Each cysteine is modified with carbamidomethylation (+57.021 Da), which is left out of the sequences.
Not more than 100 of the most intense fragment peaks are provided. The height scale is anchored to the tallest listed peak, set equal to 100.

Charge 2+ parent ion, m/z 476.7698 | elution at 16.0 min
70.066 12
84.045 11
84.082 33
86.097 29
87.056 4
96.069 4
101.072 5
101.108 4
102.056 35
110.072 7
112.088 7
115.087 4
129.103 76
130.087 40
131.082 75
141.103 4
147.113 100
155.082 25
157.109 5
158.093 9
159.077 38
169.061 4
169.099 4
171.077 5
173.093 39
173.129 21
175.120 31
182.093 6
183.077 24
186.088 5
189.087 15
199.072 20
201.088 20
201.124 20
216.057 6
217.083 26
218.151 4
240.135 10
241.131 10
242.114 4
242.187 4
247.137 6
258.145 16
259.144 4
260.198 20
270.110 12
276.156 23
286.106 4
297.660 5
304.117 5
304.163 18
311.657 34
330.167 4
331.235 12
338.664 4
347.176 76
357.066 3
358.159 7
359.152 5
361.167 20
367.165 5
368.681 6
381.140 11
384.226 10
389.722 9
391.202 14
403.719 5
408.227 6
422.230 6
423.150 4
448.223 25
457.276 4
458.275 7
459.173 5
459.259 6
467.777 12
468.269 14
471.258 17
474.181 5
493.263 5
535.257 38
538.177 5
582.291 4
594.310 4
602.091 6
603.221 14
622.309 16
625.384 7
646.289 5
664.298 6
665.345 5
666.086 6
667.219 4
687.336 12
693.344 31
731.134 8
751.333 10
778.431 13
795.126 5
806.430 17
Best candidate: RQHAEALK
Reliability: near certain
Mods: none
Molecular formula: C40H69N15O12
Calculated mass: 951.5250 Da
Precursor mass error: +0.0 ppm
Bonds covered: 5 of 7
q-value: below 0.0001
Protein match: WW domain-containing protein (Esi_0036_0141, D8LLF5)
Taxon: Ectocarpus siliculosus
Observed mass: 951.525 Da
Explained peaks: 147.113 (y1 +K) | 260.198 (y2 +L) | 331.235 (y3 +A) | 422.230 (b3 +RQH) | 493.263 (b4 +A) | 247.137 (b4 2+) | 622.309 (b5 +E) | 311.657 (b5 2+) | 693.344 (b6 +A) | 347.176 (b6 2+) | 806.430 (b7 +L) | 403.719 (b7 2+) | 129.103 (y1-H2O) | 130.087 (y1-NH3) | 242.187 (y2-H2O) | 778.431 (y7-H2O) | 338.664 (b6-NH3 2+) | 594.310 (a5) | 665.345 (a6) | 84.045 (imm(E-H2O)) | 84.082 (imm(K-NH3)) | 86.097 (imm(L/I)) | 101.072 (imm(Q)) | 101.108 (imm(K)) | 102.056 (imm(E)) | 110.072 (imm(H)) | 112.088 (imm(R-NH3))
Probably co-isolated: EASESGPM[Oxidation]K (2+), giving 201.088 (b2) | 391.202 (y3) | 448.223 (y4) | 535.257 (y5) | 664.298 (y6) | 751.333 (y7)

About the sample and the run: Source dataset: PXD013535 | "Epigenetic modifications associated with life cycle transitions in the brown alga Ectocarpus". The sample was prepared from Ectocarpus siliculosus. The sample: strain: Ec32; material: histones from isolated nuclei; extract: acid-extracted histones, SDS-PAGE gel band, protease digest. Protein digestion was performed with trypsin. Setup: Q Exactive HF-X, HCD.